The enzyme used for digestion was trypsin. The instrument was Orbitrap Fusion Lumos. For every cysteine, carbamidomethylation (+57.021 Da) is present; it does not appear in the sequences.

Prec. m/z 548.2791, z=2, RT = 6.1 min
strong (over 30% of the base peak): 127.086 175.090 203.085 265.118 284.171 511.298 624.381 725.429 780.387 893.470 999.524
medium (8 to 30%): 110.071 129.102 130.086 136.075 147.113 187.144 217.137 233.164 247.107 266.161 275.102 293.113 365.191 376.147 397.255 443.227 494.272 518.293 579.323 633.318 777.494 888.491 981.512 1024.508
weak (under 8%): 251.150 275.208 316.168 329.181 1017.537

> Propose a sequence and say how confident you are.
1) AMLFDENKK, 99%

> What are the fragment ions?
  893.470 y7
  780.387 y6
  175.090 a2
  203.085 b2
  633.318 y5
  147.113 y1
  518.293 y4
  129.102 y1-H2O
  130.086 y1-NH3
  1024.508 y8
  316.168 b3
  275.208 y2

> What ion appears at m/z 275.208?
The peak at m/z 275.208 is y2: the last 2 residues (KK), charge 1+.